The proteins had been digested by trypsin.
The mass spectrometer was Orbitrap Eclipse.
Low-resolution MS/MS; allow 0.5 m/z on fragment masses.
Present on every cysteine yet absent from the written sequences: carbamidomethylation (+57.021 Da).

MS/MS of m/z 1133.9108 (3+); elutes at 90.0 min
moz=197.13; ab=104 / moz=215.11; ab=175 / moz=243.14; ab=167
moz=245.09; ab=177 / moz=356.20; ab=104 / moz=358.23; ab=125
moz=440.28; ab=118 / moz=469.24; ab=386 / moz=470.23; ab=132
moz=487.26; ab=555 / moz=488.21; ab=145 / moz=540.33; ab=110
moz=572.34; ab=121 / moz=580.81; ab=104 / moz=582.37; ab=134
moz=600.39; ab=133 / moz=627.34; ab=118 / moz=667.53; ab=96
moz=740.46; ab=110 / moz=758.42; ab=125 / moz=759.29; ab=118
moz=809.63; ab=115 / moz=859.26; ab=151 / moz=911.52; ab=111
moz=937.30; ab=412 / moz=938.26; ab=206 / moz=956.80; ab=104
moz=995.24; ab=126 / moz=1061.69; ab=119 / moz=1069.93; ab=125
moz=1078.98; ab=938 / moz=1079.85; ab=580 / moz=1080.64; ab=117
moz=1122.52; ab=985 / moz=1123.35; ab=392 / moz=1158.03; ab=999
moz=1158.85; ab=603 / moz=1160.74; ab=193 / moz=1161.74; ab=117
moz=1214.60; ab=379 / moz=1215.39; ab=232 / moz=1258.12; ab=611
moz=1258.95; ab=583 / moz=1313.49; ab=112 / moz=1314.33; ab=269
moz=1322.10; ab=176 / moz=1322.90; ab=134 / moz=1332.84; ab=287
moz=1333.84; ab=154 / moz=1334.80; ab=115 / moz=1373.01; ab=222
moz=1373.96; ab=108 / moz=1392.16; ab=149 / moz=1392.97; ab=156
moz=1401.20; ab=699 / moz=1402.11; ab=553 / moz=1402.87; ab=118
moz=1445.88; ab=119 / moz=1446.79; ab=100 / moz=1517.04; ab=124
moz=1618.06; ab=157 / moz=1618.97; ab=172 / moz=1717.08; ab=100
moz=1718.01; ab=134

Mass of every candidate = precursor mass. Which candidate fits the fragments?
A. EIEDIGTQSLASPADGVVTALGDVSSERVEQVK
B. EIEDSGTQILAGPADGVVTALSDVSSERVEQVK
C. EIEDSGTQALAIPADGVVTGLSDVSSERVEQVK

EIEDIGTQSLASPADGVVTALGDVSSERVEQVK, choice A. Matched b and y ion counts: 23 for A, 11 for B and 8 for C.

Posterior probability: 99%
Ions assigned:
215.11	a2
243.14	b2
469.24	b4-18
470.23	b4-18 iso1
487.26	b4
488.21	b4 iso1
580.81	y10^2
582.37	b5-18
600.39	b5
740.46	b7-18 or y6-18
758.42	b7 or y6
809.63	y15^2
859.26	y16^2
937.30	y18^2
1061.69	y9
1078.98	y21^2
1122.52	y22^2
1158.03	y23^2
1160.74	y10
1161.74	y10 iso1
1214.60	y24^2
1258.12	y25^2
1322.10	y26^2 or b27^2
1332.84	y12
1333.84	y12 iso1
1401.20	y28^2
1445.88	y13
1446.79	y13 iso1
1517.04	y14
1618.06	y15
1717.08	y16